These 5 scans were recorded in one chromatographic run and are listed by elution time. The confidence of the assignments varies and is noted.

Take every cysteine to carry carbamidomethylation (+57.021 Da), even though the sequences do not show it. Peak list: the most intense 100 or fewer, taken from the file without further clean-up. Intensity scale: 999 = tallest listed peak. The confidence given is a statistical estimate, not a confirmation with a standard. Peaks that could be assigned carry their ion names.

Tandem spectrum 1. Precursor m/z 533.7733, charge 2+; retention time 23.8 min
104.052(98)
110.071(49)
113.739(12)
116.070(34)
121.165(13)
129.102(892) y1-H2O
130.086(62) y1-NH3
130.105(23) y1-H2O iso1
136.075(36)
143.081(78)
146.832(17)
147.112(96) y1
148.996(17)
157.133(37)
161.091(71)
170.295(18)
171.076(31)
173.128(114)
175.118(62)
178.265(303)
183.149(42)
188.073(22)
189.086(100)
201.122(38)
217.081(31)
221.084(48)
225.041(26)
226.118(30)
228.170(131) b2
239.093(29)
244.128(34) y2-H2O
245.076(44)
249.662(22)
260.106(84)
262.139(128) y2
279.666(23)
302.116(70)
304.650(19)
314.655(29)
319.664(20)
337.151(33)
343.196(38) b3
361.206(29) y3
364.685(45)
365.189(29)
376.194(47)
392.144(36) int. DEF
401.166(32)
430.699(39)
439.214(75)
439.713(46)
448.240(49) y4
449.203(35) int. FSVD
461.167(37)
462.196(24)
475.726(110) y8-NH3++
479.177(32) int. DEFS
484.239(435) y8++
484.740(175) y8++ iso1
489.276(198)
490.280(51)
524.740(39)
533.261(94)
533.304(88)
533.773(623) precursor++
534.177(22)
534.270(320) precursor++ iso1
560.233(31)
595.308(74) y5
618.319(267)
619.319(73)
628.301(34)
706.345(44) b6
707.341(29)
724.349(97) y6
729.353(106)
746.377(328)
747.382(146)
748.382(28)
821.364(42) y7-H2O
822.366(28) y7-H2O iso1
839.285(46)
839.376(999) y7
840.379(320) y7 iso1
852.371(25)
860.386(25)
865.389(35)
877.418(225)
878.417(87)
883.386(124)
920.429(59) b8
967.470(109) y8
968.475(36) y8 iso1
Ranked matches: {"VKDEFSVDK": "99%"}
Formula: C47H75N11O17
Calculated monoisotopic mass: 1065.5342 Da

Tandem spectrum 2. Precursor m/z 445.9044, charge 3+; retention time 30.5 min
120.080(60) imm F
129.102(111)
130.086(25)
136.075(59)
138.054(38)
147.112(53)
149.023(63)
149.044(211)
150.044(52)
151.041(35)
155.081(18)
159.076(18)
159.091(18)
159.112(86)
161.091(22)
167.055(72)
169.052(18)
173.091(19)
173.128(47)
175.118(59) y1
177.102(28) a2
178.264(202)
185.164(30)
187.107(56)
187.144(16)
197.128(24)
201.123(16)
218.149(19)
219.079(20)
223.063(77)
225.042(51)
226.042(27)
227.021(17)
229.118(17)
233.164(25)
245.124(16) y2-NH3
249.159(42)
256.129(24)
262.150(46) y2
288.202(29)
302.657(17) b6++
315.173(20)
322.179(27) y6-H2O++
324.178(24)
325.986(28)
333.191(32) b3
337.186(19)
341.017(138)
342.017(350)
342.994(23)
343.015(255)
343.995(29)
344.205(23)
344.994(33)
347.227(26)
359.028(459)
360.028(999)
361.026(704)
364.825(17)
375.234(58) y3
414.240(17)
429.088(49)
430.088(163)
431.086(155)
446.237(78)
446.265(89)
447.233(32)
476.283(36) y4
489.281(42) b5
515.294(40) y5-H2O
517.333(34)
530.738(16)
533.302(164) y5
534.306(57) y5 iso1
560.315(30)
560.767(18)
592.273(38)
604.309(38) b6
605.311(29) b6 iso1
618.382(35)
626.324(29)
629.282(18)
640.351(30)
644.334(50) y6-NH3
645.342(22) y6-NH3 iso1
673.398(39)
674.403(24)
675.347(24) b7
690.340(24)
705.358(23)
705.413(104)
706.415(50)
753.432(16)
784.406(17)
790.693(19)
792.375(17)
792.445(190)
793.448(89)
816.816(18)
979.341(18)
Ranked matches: {"GFKGVDAQGTLSR": "90%"}
Formula: C57H94N18O19
Calculated monoisotopic mass: 1334.6943 Da
Looks chimeric with: VSSTGLSLK, charge 2, m/z 446.26; its peaks: 147.112 is y1, 187.107 is b2, 347.227 is y3, 517.333 is y5, 618.382 is y6, 705.413 is y7, 792.445 is y8

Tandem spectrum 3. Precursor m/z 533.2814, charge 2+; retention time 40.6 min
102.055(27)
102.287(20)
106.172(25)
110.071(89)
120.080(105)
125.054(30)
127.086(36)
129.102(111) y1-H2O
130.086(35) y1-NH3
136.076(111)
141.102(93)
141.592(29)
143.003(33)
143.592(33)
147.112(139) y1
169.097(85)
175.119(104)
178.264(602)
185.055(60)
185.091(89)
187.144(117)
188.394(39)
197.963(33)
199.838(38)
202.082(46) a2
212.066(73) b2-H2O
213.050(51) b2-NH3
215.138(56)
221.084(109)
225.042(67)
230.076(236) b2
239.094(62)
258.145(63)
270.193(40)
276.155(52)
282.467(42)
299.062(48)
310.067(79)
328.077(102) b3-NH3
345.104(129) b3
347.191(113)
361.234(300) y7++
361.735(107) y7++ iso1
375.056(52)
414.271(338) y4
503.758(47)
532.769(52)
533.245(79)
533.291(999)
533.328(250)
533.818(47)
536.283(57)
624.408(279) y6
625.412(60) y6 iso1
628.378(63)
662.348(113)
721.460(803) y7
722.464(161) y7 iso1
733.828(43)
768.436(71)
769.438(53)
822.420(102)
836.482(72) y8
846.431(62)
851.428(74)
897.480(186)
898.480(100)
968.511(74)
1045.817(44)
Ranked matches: {"DNDPPIPVAK": "99%"}
Formula: C47H76N12O16
Calculated monoisotopic mass: 1064.5502 Da

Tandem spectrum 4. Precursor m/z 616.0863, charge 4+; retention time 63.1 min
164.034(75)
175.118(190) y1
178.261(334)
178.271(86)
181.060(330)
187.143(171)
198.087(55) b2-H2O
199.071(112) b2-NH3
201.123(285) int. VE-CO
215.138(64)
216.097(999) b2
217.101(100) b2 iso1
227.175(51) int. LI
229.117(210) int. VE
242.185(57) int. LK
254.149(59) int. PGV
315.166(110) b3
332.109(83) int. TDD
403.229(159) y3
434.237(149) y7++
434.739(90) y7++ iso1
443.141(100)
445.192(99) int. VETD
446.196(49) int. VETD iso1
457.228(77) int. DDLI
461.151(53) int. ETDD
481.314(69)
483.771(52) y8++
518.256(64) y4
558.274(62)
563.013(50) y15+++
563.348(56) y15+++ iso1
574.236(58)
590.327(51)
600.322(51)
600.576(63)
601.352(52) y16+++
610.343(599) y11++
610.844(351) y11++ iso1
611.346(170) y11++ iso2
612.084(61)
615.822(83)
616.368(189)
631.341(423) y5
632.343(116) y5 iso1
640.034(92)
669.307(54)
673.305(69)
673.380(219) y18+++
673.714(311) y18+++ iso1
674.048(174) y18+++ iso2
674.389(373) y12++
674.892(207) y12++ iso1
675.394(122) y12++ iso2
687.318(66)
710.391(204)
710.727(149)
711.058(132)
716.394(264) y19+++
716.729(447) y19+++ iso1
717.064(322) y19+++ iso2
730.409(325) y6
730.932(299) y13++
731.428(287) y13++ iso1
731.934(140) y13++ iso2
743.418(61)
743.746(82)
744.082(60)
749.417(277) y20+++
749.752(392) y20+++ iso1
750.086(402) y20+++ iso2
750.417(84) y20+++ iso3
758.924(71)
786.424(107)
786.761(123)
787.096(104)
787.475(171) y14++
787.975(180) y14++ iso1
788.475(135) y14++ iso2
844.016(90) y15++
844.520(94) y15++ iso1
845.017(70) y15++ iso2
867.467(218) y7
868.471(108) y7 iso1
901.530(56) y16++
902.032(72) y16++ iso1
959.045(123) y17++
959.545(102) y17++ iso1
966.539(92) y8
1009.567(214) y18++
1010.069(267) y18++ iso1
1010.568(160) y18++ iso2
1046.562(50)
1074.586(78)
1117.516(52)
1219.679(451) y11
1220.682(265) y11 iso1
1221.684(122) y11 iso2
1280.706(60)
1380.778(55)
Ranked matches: {"SQVETDDLILKPGVVHVIDIDR": "99%"}
Formula: C108H181N29O36
Calculated monoisotopic mass: 2460.3224 Da

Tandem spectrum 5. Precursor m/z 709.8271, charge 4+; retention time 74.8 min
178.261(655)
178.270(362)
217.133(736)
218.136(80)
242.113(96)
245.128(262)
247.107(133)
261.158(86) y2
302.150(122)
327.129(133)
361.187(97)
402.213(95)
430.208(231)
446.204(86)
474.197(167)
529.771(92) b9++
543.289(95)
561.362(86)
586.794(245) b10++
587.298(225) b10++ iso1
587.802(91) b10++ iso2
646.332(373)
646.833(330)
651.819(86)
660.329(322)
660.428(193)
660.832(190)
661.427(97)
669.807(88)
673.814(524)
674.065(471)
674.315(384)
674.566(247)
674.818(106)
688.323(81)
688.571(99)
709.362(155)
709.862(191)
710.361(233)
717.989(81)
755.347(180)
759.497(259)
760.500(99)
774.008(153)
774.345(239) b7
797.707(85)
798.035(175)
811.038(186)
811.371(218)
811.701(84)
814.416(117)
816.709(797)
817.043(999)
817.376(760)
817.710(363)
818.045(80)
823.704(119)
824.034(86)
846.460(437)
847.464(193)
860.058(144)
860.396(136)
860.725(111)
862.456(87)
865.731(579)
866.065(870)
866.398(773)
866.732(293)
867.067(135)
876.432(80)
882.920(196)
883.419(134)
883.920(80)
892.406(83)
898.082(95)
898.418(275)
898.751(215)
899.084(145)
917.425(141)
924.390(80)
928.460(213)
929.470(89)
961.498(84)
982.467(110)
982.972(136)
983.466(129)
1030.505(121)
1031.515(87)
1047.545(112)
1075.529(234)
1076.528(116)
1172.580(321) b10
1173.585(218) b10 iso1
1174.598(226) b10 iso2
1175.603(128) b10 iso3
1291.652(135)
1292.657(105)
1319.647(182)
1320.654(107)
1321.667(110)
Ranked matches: {"SSSTTYFKRNSHTDNVSYEHSFNK": "60%"}

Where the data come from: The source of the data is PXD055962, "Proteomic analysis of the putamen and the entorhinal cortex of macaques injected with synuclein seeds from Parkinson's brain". Baboons were injected in the striatum with small or large alpha-synuclein proteopathic seeds purified from Parkinson's disease brains to study prion-like spreading in primates. Proteomics of the putamen (local) and entorhinal cortex (distant) was performed to assess temporal and spatial responses to seed injection. Putamen and entorhinal cortex patches lysed in RIPA; 5 µg protein short SDS-PAGE, in-gel trypsin digestion, peptide extraction; label-free LC-MS/MS on Orbitrap Fusion Lumos. Sample details: organism: Papio (baboon). The digest was prepared with trypsin. The instrument in this experiment was Orbitrap Fusion Lumos; ions were fragmented by HCD.